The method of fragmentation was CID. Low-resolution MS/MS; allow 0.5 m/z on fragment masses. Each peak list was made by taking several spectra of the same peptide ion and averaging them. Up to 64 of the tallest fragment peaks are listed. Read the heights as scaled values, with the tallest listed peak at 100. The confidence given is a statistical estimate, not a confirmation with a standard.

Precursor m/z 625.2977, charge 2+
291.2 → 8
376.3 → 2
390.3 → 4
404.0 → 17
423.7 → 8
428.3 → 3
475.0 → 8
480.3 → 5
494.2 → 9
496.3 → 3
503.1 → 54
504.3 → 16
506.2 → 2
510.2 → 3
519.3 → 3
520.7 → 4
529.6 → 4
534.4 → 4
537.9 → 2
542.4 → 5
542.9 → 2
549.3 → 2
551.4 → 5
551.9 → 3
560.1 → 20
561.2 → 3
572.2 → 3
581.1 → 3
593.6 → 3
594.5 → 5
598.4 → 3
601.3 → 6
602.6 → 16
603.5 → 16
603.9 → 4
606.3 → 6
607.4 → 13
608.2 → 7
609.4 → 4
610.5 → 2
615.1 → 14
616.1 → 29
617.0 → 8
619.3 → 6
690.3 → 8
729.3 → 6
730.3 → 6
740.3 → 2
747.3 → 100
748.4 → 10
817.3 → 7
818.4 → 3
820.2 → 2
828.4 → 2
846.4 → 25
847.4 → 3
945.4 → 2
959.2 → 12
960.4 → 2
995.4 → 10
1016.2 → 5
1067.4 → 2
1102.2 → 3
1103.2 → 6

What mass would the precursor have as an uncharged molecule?
Applying (m/z − 1.00728) × 2 yields 1248.581 Da.

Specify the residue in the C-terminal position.
Lysine (K)

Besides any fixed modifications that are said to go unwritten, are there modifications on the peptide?
Yes, it is modified: cyclised carbamidomethylation on C1.

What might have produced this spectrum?
C[Pyro-carbamidomethyl]FIVGADNVGSK - confident, 99%

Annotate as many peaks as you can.
y4+ = 390.3, y6+ +DN = 619.3, y7+ +A = 690.3, y8+ +G = 747.3, y9+ +V = 846.4, b3+ +C[Pyro-carbamidomethyl]FI = 404.0, b4+ +V = 503.1, b5+ +G = 560.1, y6-H2O+ = 601.3, y8-NH3+ = 730.3, y9-H2O+ = 828.4, b9+ or y10+ = 959.2, precursor-H2O++ = 616.1, b5+ isotope = 561.2, y8+ isotope = 748.4, y9+ isotope = 847.4

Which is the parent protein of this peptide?
Large ribosomal subunit protein uL10 (Rplp0, P19945), residues 27 to 38.

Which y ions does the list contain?
y4, y6, y7, y8 and y9.

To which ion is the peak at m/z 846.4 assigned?
Assignment for m/z 846.4: y9+, i.e. the last 9 residues (VGADNVGSK), charge 1+.